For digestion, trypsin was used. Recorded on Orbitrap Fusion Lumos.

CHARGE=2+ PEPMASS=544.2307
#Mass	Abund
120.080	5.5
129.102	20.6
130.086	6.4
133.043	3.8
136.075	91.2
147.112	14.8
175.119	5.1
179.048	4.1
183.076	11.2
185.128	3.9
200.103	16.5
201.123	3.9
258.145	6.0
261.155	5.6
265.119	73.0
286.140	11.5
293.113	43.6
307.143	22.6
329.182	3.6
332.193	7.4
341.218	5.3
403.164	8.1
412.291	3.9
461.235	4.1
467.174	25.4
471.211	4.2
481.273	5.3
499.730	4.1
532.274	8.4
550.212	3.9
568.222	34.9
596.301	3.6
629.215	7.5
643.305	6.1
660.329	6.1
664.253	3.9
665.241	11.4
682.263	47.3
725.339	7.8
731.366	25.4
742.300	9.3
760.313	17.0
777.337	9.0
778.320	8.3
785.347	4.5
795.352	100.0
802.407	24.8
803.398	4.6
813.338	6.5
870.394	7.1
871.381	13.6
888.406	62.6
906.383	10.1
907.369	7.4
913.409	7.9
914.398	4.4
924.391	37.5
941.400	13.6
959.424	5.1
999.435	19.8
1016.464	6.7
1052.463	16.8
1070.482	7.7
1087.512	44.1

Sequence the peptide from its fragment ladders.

Since the precursor at m/z 544.2307 has charge 2+, its neutral mass is 1086.447 Da.

Stepping through the y ions from the C-terminus, beginning from water plus a proton (19.018):
y1 147.112: +128.094 = K
y2 307.143: +160.031 = C(+57.02)
y3 467.174: +160.031 = C(+57.02)
y4 568.222: +101.048 = T
y5 682.263: +114.041 = N
y6 795.352: +113.089 = L/I
y7 924.391: +129.039 = E
What remains between the final y ion and the whole peptide (MH+)? 163.06 = Y

Peptide match YELNTC[Carbamidomethyl]C[Carbamidomethyl]K; calc. mass 1086.447 Da. Caveat: nothing in these steps tells L from I.

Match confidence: almost certain
Matched peaks: 795.35 y6 | 136.08 imm Y | 265.12 a2 | 682.26 y5 | 293.11 b2 | 924.39 y7 | 568.22 y4 | 467.17 y3 | 307.14 y2 | 129.10 y1-H2O | 147.11 y1 | 665.24 y5-NH3 | 906.38 y7-H2O | 777.34 y6-H2O | 778.32 y6-NH3 | 907.37 y7-NH3 | 130.09 y1-NH3 | 664.25 y5-H2O | 550.21 y4-H2O | 133.04 imm C(cam) | 329.18 internal LNT
Probably co-isolated: GDIAAQAEANK (2+), giving 261.16 y2 | 286.14 b3 | 332.19 y3 | 461.24 y4 | 532.27 y5 | 660.33 y6 | 731.37 y7 | 802.41 y8